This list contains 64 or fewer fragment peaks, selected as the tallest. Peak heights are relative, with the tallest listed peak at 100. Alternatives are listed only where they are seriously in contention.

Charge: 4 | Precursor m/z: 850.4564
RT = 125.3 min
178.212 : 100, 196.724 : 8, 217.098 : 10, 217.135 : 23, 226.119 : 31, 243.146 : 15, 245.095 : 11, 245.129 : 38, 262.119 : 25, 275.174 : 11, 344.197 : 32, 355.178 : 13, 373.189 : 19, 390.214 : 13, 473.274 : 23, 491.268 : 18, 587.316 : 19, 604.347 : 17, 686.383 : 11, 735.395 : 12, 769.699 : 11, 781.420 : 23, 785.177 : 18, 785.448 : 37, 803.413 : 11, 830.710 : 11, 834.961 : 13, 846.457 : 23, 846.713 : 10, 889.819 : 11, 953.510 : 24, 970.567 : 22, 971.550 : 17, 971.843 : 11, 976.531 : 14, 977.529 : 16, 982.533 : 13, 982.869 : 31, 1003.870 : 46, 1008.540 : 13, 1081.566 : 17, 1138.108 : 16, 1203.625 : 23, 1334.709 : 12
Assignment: FNKPFVFLMIEQNTKSPLFM(+15.99)GKVVNPTQK (confidence 0.90)
Monoisotopic mass: 3397.7931 Da
Error: +1.0 ppm
Bond coverage: 13 of 28
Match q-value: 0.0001
Neutral mass: 3397.796 Da
Residues the ladder does not order: F1-N2, P4-L8, E11-K15, S16-M20, G21-K22, Q28-K29
Identified fragments:
| m/z | ion |
|---|---|
| 245.10 | b2-NH3 |
| 262.12 | b2 |
| 275.17 | y2 |
| 344.20 | PFV internal |
| 373.19 | b3-NH3 |
| 390.21 | b3 |
| 473.27 | y4 |
| 491.27 | PFVF internal |
| 587.32 | y5 |
| 604.35 | PFVFL internal |
| 686.38 | y6 |
| 735.40 | PFVFLM internal |
| 781.42 | y14++ |
| 785.18 | y27++++ |
| 785.45 | y7 |
| 970.57 | y9 |
| 976.53 | b8-NH3 |
| 977.53 | b8-NH3 iso1 |
| 1003.87 | y26+++ |
| 1008.54 | b26+++ |
| 1081.57 | y19++ |
| 1138.11 | y20++ |
| 1203.63 | y21++ |

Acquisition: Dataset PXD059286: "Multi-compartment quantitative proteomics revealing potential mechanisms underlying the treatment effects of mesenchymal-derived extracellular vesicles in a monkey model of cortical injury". The sample comes from Macaca mulatta. Conditions of this sample: material: depleted plasma; health: cortical injury of primary motor cortex; time: 14 days after injury (before second infusion). The sample was digested using trypsin. Instrument = Orbitrap Fusion Lumos; fragmentation = HCD.